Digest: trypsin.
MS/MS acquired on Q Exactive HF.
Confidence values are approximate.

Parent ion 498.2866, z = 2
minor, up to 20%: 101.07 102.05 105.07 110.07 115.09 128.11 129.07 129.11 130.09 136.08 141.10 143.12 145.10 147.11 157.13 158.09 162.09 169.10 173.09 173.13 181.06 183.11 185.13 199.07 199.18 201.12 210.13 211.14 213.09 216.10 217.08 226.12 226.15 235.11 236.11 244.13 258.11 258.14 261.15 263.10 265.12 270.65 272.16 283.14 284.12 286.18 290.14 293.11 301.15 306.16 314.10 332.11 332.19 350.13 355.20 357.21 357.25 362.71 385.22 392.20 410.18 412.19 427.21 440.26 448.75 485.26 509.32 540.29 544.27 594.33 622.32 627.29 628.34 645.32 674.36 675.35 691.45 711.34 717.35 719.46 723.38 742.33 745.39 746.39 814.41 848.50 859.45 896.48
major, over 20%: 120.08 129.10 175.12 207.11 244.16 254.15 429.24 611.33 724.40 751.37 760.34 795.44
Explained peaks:
175.12,y(1) +R
290.14,y(2) +D
427.21,y(3) +H
540.29,y(4) +I
270.65,y(4)^2+
611.33,y(5) +A
306.16,y(5)^2+
724.40,y(6) +I
362.71,y(6)^2+
795.44,y(7) +A
896.48,y(8) +T
448.75,y(8)^2+
201.12,b(2) +VT
272.16,b(3) +A
158.09,y(1)-17
410.18,y(3)-17
183.11,b(2)-18
254.15,b(3)-18
173.13,a(2)
244.16,a(3)
286.18,int TAI
357.21,int TAIA
110.07,immonium H
129.11,immonium R
Sequence: VTAIAIHDR (99%)
PTMs: none; Elemental formula: C43H74N14O13; Theoretical neutral mass: 994.5560 Da; Precursor error: +2.7 ppm; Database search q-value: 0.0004; Residues the ladder does not order: none
Apparently also in the isolation window: SFDTDPANK, 2+, precursor 497.73. Ions: y(1) 147.11, b(2) 235.11, y(2) 261.15, y(3) 332.19, b(3) 350.13, y(4) 429.24, y(5) 544.27, y(6) 645.32, y(7) 760.34